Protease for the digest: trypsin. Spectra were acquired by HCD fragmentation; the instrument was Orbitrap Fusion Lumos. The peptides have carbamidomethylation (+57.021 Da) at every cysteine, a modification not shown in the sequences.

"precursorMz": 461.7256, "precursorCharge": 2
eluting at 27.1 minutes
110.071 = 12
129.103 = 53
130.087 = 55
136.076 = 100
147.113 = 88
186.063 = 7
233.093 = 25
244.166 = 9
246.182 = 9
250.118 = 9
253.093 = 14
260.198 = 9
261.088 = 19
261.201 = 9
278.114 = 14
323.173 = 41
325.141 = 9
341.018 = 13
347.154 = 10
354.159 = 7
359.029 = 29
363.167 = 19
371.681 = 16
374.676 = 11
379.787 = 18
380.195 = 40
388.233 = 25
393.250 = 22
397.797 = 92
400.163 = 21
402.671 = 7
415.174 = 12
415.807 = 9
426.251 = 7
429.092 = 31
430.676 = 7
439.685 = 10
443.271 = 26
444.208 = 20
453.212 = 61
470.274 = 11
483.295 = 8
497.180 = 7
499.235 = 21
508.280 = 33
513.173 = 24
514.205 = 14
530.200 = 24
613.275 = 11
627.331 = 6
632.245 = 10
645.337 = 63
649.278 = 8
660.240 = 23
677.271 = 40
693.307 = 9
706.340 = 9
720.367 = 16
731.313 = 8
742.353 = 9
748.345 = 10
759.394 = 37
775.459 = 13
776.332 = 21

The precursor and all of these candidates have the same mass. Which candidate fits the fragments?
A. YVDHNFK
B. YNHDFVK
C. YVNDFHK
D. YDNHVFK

Which one? B, YNHDFVK. Matches among the b and y ions: 3 for A, 12 for B, 3 for C and 5 for D.

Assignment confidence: firm, 99%
Peak identities:
- Y immonium, 136.076
- y1, 147.113
- y5, 645.337
- precursor-NH3++, 453.212
- y1-NH3, 130.087
- y1-H2O, 129.103
- y5++, 323.173
- y6++, 380.195
- b5, 677.271
- y4, 508.280
- b4, 530.200
- b4-NH3, 513.173
- b5-NH3, 660.240
- y3, 393.250
- internal HDFV, 499.235
- b6, 776.332
- internal HDF, 400.163
- b2-NH3, 261.088
- y6-NH3++, 371.681
- internal HD, 253.093
- internal NHDF, 514.205
- b2, 278.114
- b3, 415.174
- H immonium, 110.071
- a6, 748.345
- y6-NH3, 742.353
- a2, 250.118
- y2, 246.182
- a5, 649.278
- y5-H2O, 627.331